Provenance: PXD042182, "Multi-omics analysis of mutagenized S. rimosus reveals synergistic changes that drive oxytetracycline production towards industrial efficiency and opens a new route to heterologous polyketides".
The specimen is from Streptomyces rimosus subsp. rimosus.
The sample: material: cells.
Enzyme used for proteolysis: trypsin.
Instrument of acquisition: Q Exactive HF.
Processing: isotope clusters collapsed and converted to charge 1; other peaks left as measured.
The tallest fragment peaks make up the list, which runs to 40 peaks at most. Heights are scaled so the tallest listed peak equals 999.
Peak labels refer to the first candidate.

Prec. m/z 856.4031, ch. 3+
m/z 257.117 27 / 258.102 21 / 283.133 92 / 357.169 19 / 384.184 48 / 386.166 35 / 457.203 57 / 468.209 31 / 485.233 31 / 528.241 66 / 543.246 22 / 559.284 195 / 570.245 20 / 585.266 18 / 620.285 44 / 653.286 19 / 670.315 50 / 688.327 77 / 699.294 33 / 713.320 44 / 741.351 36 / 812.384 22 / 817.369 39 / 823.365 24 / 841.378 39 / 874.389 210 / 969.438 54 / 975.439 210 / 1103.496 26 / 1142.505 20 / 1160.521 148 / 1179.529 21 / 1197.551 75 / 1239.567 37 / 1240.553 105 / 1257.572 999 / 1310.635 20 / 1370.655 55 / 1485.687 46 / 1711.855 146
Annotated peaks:
y5 559.284
y6 688.327
y7 817.369
y8 874.389
y9 975.439
y10 1103.496
y11 1160.521
y12 1257.572
y13 1370.655
y14 1485.687
b4 386.166
b5 457.203
b6 528.241
b7 585.266
b8 713.320
b9 841.378
b10 969.438
b12 1197.551
b13 1310.635
y6-H2O 670.315
y10-H2O++ 543.246
y11-H2O 1142.505
y12-H2O 1239.567
y12-NH3 1240.553
y12-H2O++ 620.285
b9-H2O 823.365
b12-H2O 1179.529
int(QQID) 485.233
Matches:
* AADQAAGQQQIDIPGQTGEEPTGER	99%
Modifications: none
Theoretical neutral mass: 2566.1896 Da
Explained intensity: 84%
Backbone bonds with an ion: 17 of 24
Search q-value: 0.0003
Species: Streptomyces rimosus
Neutral mass: 2566.187 Da
Stretches of unproven order: A1-Q4, P21-R25